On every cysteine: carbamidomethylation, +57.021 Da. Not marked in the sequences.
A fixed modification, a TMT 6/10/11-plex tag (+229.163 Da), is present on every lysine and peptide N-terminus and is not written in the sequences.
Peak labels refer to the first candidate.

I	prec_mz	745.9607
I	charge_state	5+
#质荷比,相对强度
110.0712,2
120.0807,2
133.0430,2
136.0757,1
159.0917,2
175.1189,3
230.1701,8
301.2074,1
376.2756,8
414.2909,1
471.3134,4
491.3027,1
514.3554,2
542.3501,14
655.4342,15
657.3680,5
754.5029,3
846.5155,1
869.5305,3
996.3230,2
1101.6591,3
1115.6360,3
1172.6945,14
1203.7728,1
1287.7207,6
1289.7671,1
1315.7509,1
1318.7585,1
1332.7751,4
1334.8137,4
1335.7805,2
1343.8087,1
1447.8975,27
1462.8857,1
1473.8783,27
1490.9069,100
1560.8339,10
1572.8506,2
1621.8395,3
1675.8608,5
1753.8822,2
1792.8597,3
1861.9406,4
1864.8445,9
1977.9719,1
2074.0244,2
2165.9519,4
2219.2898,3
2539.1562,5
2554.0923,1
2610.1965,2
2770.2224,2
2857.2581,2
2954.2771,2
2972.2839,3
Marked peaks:
175.1189 y1 +R
657.3680 y6
1101.6591 y8 +SK
1172.6945 y9 +A
1287.7207 y10 +D
1560.8339 y12 +SW
1675.8608 y13 +D
1861.9406 y14 +W
2539.1562 y20
2610.1965 y21 +A
2770.2224 y22 +C
2857.2581 y23 +S
2972.2839 y24 +D
301.2074 b1 +A
414.2909 b2 +L
471.3134 b3 +G
542.3501 b4 +A
655.4342 b5 +L
754.5029 b6 +V
869.5305 b7 +D
1864.8445 b16
2165.9519 b18 +WD
2554.0923 b21 +SWD
2954.2771 y24-H2O
514.3554 a4
133.0430 immonium C(cam)
159.0917 immonium W
230.1701 intact tag
Assignment: ALGALVDSCAPGLCPDWDSWDASKPVTNAR with a calcium ion in place of two protons (+37.947 Da); the site is not settled
Assignment confidence: probable
Protein: Filamin-A (FLNA, P21333) | Protein positions: 197-226 | Protein's organism: Homo sapiens | Neutral mass: 3724.767 Da

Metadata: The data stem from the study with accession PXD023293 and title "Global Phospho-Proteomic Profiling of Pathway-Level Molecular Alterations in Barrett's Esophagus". Origin (species): Homo sapiens. Proteolytic enzyme: trypsin. Source instrument: Q Exactive HF-X. Charge deconvolution was applied to those fragments whose charge was readable.